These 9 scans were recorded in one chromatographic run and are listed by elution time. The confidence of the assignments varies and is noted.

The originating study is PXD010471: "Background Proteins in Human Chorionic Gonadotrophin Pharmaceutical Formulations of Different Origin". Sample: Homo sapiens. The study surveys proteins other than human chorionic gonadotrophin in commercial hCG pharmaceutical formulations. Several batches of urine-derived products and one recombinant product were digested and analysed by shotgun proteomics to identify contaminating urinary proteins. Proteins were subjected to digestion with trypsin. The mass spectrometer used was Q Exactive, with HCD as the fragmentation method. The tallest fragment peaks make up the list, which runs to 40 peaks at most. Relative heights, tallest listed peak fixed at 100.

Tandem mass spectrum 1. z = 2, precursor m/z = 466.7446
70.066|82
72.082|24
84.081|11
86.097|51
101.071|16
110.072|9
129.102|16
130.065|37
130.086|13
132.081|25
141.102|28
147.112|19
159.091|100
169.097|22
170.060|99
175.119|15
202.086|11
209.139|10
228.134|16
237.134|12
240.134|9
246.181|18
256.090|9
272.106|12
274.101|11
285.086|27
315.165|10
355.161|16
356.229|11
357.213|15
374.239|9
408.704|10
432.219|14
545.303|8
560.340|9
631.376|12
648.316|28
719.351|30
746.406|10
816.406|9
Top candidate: WDASVQVK (confidence 0.98)
Matched intensity: 35%; Protein: Uromodulin (UMOD, P07911); Specificity: one end was not made by the enzyme
What each peak is:
* 72.082 = V immonium
* 84.081 = K-NH3 immonium
* 101.071 = Q immonium
* 129.102 = y1-H2O
* 130.086 = y1-NH3
* 147.112 = y1
* 159.091 = W immonium
* 246.181 = y2
* 256.090 = internal-DAS-H2O
* 274.101 = internal-DAS
* 315.165 = internal-SVQ
* 356.229 = y3-H2O
* 357.213 = y3-NH3
* 374.239 = y3
* 560.340 = y5
* 631.376 = y6
* 746.406 = y7

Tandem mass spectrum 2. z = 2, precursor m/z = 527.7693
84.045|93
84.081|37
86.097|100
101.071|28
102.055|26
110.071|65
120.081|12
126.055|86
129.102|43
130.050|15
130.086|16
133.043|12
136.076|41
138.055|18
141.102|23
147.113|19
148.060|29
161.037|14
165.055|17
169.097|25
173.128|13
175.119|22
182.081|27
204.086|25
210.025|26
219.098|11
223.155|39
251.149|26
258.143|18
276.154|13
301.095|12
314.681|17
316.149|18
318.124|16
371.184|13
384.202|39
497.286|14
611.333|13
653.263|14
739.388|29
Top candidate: VFHINQPAE (confidence 0.99)
Matched intensity: 44%; Protein: Cadherin-13 (CDH13, P55290); Specificity: one end was not made by the enzyme
What each peak is:
* 84.045 = E-H2O immonium
* 86.097 = L/I immonium
* 101.071 = Q immonium
* 102.055 = E immonium
* 110.071 = H immonium
* 120.081 = F immonium
* 130.050 = y1-H2O
* 148.060 = y1
* 219.098 = y2
* 316.149 = y3
* 384.202 = b3
* 497.286 = b4
* 611.333 = b5
* 739.388 = b6

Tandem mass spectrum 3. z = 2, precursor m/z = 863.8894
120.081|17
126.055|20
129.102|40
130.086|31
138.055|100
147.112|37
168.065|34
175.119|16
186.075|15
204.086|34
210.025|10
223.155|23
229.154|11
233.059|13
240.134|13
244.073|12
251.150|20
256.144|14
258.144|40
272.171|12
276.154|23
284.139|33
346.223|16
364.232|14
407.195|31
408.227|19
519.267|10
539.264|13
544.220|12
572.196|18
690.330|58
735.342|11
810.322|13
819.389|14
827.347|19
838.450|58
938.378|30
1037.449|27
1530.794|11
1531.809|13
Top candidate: GTCEQGPHQVPWMEK (confidence 0.90)
Matched intensity: 37%; Protein: Progranulin (GRN, P28799)
What each peak is:
* 129.102 = y1-H2O
* 130.086 = y1-NH3
* 147.112 = y1
* 244.073 = b3-H2O
* 258.144 = y2-H2O
* 276.154 = y2
* 407.195 = y3
* 544.220 = internal-PWME
* 690.330 = y5
* 810.322 = b8
* 938.378 = b9
* 1037.449 = b10

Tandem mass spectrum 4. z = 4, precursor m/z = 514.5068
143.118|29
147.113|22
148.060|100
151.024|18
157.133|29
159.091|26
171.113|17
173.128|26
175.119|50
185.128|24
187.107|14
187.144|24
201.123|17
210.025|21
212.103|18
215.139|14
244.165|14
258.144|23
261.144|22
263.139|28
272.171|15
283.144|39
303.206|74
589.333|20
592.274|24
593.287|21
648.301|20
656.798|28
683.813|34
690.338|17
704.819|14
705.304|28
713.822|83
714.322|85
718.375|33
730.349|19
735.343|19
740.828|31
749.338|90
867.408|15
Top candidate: MPNHLHHSTQENAILAIE (confidence 0.99)
Matched intensity: 45%; Protein: Secreted frizzled-related protein 4 (SFRP4, Q6FHJ7); Specificity: one end was not made by the enzyme
What each peak is:
* 148.060 = y1
* 261.144 = y2
* 592.274 = b10++
* 593.287 = b5
* 656.798 = b11++
* 704.819 = b12-H2O++
* 705.304 = b12-NH3++
* 713.822 = b12++
* 714.322 = b12++ iso1
* 730.349 = b6
* 740.828 = b13-NH3++
* 749.338 = b13++
* 867.408 = b7

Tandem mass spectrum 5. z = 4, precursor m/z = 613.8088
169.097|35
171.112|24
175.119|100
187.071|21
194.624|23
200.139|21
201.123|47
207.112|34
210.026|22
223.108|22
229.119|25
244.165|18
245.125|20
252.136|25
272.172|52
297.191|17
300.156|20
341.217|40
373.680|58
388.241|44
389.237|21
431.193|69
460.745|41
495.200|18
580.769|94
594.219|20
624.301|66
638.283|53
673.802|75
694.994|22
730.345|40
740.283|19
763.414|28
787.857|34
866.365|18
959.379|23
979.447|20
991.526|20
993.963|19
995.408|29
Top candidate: APAKPPGSGLDLADALDDQDDGRR via the M+2 peak (confidence 0.99)
Matched intensity: 66%; Protein: CD99 antigen-like protein 2 (CD99L2, Q8TCZ2)
What each peak is:
* 169.097 = b2
* 171.112 = internal-GL
* 175.119 = y1
* 187.071 = internal-AD
* 194.624 = y3++
* 200.139 = internal-AK
* 201.123 = internal-LD-CO
* 229.119 = internal-LD
* 252.136 = y4++
* 297.191 = internal-PAK
* 300.156 = internal-DLA
* 373.680 = y6++
* 388.241 = y3
* 431.193 = y7++
* 580.769 = y10++
* 638.283 = y11++
* 673.802 = y12++
* 694.994 = y20+++
* 730.345 = y13++
* 763.414 = b9
* 787.857 = y14++
* 959.379 = y8-NH3
* 991.526 = b11

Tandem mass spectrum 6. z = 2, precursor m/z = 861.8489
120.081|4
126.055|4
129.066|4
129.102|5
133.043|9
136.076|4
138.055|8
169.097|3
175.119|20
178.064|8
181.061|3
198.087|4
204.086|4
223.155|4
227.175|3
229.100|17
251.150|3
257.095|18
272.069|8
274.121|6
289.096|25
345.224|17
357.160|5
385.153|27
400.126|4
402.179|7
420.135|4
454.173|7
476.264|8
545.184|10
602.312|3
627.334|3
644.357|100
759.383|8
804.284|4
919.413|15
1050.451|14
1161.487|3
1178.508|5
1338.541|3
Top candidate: C[Pyro-carbamidomethyl]LQC[Carbamidomethyl]QMC[Carbamidomethyl]DPAMGLR (confidence 0.75)
What each peak is:
* 133.043 = C(cam) immonium
* 169.097 = internal-PA
* 175.119 = y1
* 229.100 = a2
* 257.095 = b2
* 289.096 = internal-QC[Carbamidomethyl]
* 345.224 = y3
* 357.160 = a3
* 385.153 = b3
* 402.179 = internal-LQC[Carbamidomethyl]
* 420.135 = internal-C[Carbamidomethyl]QM
* 476.264 = y4
* 545.184 = b4
* 644.357 = y6
* 759.383 = y7
* 804.284 = b6
* 919.413 = y8
* 1050.451 = y9
* 1161.487 = y10-NH3
* 1178.508 = y10
* 1338.541 = y11

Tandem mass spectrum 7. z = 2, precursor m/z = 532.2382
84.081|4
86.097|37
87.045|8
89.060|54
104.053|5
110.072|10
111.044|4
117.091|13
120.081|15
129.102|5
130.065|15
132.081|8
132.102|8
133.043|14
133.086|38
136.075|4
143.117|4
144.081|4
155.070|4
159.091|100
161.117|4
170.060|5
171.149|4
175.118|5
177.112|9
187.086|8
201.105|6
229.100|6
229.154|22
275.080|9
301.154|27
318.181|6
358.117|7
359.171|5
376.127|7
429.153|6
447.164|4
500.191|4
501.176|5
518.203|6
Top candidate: C[Carbamidomethyl]NTAAPMWL (confidence 0.99)
Matched intensity: 45%; Protein: Uromodulin (UMOD, P07911); Specificity: one end was not made by the enzyme
What each peak is:
* 86.097 = L/I immonium
* 104.053 = M immonium
* 132.102 = y1
* 133.043 = a1
* 159.091 = W immonium
* 201.105 = internal-PM-CO
* 229.100 = internal-PM
* 275.080 = b2
* 318.181 = y2
* 358.117 = b3-H2O
* 376.127 = b3
* 429.153 = b4-H2O
* 447.164 = b4
* 500.191 = b5-H2O
* 501.176 = b5-NH3
* 518.203 = b5

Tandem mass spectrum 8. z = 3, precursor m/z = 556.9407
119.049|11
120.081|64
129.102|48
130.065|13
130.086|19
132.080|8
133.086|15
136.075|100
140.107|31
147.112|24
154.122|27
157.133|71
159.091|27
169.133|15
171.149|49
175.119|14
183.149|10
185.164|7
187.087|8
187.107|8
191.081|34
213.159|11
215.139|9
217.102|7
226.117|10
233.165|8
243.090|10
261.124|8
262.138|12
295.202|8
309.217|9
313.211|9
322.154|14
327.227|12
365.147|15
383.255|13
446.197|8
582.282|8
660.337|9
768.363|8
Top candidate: YWCRPPQIFLCDK (confidence 0.75)
What each peak is:
* 120.081 = F immonium
* 129.102 = y1-H2O
* 130.086 = y1-NH3
* 136.075 = Y immonium
* 147.112 = y1
* 159.091 = W immonium
* 262.138 = y2
* 322.154 = a2
* 365.147 = y3
* 446.197 = internal-WCR
* 660.337 = y11++

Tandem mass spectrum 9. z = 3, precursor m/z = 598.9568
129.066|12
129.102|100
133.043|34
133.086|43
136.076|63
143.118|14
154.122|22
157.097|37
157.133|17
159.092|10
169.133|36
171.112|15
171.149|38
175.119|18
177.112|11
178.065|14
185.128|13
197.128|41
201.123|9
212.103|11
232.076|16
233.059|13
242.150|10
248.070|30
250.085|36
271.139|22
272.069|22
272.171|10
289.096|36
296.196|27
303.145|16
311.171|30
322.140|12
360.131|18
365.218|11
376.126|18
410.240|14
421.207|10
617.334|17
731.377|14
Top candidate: GVNPVVSYAVALSC[Carbamidomethyl]QC[Carbamidomethyl]A (confidence 0.20); or GWNRQAGAAGSRM[Oxidation]NFR (confidence 0.10)
Another sequence also explains some of the peaks.
What each peak is (top candidate):
* 129.102 = a2
* 133.043 = C(cam) immonium
* 136.076 = Y immonium
* 157.097 = b2
* 232.076 = y2-H2O
* 242.150 = internal-AVA
* 250.085 = y2
* 271.139 = b3
* 296.196 = internal-PVV
* 311.171 = internal-VNP
* 322.140 = internal-SYA
* 360.131 = y3-H2O
* 376.126 = internal-SC[Carbamidomethyl]Q
* 410.240 = internal-VNPV
* 421.207 = internal-VSYA